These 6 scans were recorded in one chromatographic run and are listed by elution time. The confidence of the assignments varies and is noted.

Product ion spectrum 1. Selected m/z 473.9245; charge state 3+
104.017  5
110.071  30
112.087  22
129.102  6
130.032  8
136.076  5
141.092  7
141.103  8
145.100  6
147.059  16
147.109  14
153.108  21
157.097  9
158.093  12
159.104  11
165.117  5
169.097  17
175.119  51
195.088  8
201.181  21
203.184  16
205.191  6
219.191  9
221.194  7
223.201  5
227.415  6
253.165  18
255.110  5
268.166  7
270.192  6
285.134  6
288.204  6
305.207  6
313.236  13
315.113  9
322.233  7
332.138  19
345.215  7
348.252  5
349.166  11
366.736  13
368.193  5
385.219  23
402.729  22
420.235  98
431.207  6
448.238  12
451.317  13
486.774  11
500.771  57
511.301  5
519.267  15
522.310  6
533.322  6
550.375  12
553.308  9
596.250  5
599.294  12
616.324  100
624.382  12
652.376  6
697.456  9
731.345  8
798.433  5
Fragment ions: 349.166 y2 +C[+57.0215]R[+14.0157], 448.238 y3 +V, 519.267 y4 +A, 616.324 y5 +P, 731.345 y6 +D, 500.771 y8^2+ +LR, 420.235 b1 +[+304.2054]-D, 533.322 b2 +L, 345.215 b3^2+ +R, 402.729 b4^2+ +D, 486.774 b6^2+ +PA, 332.138 y2-NH3, 431.207 y3-NH3, 599.294 y5-NH3, 141.103 int(PA-CO), 169.097 int(PA), 268.166 int(PAV), 270.192 int(LR), 385.219 int(LRD), 112.087 imm. R-NH3
Suggested sequence: [+304.2054]-DLRDPAVC[+57.0215]R[+14.0157]
Est. probability: 75%

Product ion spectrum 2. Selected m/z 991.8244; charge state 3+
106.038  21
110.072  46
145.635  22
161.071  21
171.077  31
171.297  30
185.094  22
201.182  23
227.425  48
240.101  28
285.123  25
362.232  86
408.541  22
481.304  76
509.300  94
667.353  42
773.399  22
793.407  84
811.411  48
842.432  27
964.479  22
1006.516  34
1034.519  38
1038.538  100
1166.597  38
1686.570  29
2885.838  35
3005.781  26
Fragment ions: 667.353 y7, 811.411 y9 +GS, 1038.538 y12 +GAV, 1166.597 y13 +Q, 362.232 b1 +[+304.2054]-G, 509.300 b2 +F, 793.407 b5 +P[+15.9949]GN, 1034.519 b8 +P[+15.9949]GA, 964.479 y11-NH3, 481.304 a2, 171.077 int(P[+15.9949]G), 185.094 int(AP[+15.9949]), 110.072 imm. H
Suggested sequence: [+304.2054]-GFP[+15.9949]GNP[+15.9949]GAP[+15.9949]GSPGPAGHQGAVGSP[+15.9949]GPAGPR
Est. probability: 15%
Other possibilities: [+304.2054]-GFP[+15.9949]GNP[+15.9949]GAPGSP[+15.9949]GPAGHQGAVGSP[+15.9949]GPAGPR (confidence 15%)

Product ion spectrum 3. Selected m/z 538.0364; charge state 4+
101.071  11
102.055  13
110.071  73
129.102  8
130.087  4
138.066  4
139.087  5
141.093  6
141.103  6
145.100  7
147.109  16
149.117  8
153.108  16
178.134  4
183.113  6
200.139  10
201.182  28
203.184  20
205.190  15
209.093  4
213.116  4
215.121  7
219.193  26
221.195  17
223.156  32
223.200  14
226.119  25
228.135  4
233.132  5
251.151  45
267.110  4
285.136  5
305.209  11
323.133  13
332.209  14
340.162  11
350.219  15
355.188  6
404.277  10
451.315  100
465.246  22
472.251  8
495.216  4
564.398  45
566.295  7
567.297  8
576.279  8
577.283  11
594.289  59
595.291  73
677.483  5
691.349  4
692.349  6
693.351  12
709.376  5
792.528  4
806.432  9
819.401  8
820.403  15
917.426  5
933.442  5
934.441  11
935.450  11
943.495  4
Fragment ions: none made
Suggested sequence: unidentified

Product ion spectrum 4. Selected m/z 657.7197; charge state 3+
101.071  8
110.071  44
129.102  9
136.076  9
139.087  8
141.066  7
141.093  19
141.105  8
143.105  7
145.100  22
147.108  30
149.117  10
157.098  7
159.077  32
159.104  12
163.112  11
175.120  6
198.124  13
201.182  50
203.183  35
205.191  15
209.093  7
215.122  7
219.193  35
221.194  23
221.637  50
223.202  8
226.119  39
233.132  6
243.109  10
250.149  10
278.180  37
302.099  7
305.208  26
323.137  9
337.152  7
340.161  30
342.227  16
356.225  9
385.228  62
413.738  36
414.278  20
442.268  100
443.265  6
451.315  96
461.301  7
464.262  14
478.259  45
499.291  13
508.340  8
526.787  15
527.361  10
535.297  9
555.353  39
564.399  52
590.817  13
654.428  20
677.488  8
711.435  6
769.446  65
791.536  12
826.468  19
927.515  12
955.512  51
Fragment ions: 451.315 y1 +K[+304.2054], 564.399 y2 +I, 677.488 y3 +L, 791.536 y4 +N, 442.268 b1 +[+304.2054]-H, 221.637 b1^2+, 555.353 b2 +L, 278.180 b2^2+, 654.428 b3 +V, 769.446 b4 +D, 385.228 b4^2+, 955.512 b5 +E[+57.0215], 478.259 b5^2+, 526.787 b6^2+ +P, 590.817 b7^2+ +Q, 414.278 a1, 527.361 a2, 927.515 a5, 198.124 int(PQ-CO), 226.119 int(PQ), 243.109 int(QN), 302.099 int(DE[+57.0215]), 340.161 int(PQN), 101.071 imm. Q, 110.071 imm. H, 305.208 tag ion
Suggested sequence: [+304.2054]-HLVDE[+57.0215]PQNLIK[+304.2054]
Est. probability: 45%
Other possibilities: [+304.2054]-HLVD[+57.0215]EPQNLIK[+304.2054] (confidence 30%)

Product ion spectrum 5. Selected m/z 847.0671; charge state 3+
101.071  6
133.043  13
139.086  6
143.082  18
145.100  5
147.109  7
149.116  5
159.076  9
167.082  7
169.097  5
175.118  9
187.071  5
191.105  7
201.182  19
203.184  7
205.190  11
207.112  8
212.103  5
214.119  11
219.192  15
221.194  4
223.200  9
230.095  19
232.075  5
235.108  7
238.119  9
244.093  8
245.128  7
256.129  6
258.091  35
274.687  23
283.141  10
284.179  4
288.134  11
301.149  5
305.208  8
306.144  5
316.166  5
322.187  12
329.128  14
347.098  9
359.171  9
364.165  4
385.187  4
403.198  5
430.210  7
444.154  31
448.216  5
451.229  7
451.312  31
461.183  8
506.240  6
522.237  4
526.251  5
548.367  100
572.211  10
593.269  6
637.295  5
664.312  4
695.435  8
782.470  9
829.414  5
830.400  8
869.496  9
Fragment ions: 451.312 y1 +K[+304.2054], 548.367 y2 +P, 274.687 y2^2+, 695.435 y3 +F, 782.470 y4 +S, 869.496 y5 +S, 143.082 b2 +AA, 214.119 b3 +A, 301.149 b4 +S, 448.216 b5 +F, 283.141 b4-H2O, 430.210 b5-H2O, 664.312 b7-H2O, 288.134 int(ASF-H2O), 306.144 int(ASF), 329.128 int(PC[+57.0215]A), 347.098 int(C[+57.0215]AD), 444.154 int(PC[+57.0215]AD), 572.211 int(PC[+57.0215]ADQ), 101.071 imm. Q, 133.043 imm. C(cam), 305.208 tag ion
Suggested sequence: AAASFFSASC[+57.0215]VPC[+57.0215]ADQSSFPK[+304.2054]
Est. probability: 90%

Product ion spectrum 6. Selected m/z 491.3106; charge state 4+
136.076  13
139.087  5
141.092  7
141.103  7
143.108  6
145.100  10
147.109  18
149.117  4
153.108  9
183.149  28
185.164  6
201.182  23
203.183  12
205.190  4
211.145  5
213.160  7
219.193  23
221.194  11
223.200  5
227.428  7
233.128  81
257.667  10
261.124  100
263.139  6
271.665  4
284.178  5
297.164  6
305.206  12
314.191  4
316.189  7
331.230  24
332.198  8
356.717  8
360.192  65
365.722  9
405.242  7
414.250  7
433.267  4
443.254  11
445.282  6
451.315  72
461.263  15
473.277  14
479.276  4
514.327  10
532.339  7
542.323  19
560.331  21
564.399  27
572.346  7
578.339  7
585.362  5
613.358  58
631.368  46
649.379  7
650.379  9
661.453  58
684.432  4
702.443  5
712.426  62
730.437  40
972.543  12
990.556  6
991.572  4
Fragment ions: none made
Suggested sequence: no peptide assigned

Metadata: The sample was obtained from Capra hircus. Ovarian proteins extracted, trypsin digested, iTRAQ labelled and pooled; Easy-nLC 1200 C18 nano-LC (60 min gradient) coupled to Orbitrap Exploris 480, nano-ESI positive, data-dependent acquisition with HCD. Sample conditions: strain: Anhui white goat; material: ovary; itraq mix: prepubertal and pubertal ovaries. Cleavage enzyme: trypsin.